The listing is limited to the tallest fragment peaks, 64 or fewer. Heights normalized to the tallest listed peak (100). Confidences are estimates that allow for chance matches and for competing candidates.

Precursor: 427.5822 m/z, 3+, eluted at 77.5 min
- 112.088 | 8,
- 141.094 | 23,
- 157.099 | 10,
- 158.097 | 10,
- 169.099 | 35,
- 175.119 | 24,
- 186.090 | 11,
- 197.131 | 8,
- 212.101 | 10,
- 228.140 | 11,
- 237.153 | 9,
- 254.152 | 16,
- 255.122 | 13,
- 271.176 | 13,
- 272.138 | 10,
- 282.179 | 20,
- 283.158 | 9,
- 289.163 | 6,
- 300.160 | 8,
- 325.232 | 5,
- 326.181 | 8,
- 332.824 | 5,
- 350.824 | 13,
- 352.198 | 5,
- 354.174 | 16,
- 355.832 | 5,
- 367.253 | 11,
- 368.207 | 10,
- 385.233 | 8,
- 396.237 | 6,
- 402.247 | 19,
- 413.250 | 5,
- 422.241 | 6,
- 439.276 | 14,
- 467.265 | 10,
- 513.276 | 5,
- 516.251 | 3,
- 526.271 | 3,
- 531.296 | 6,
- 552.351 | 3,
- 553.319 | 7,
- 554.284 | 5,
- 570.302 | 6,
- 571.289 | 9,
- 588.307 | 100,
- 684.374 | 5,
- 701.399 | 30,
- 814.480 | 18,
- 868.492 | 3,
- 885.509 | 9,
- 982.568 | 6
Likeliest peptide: AGGIPALLGELNR [99%]
Backbone bonds with an ion: 10 of 12; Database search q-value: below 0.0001; Protein match: Dihydroxy-acid dehydratase (ilvD, Q8NQZ9); Position in protein: 330-342; Precursor neutral mass: 1279.725 Da; Order not shown by the fragments: A1-G3
Fragment matches: 588.307 (y5); 169.099 (int(PA)); 701.399 (y6); 175.119 (y1); 402.247 (y3); 814.480 (y7); 186.090 (b3); 467.265 (b6); 272.138 (y2-NH3); 571.289 (y5-NH3); 885.509 (y8); 112.088 (immonium R-NH3); 289.163 (y2); 531.296 (y4); 570.302 (y5-H2O); 982.568 (y9); 513.276 (y4-H2O); 684.374 (y6-NH3); 868.492 (y8-NH3)

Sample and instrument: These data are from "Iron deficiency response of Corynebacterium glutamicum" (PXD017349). The sample was obtained from Corynebacterium glutamicum ATCC 13032. The sample: strain: ATCC 13032; genotype: wild type; material: cells; medium: glucose minimal medium; time: late exponential phase; treatment: regular iron; dose: 36 µM iron. The proteins underwent trypsin digestion. These spectra were measured on TripleTOF 6600.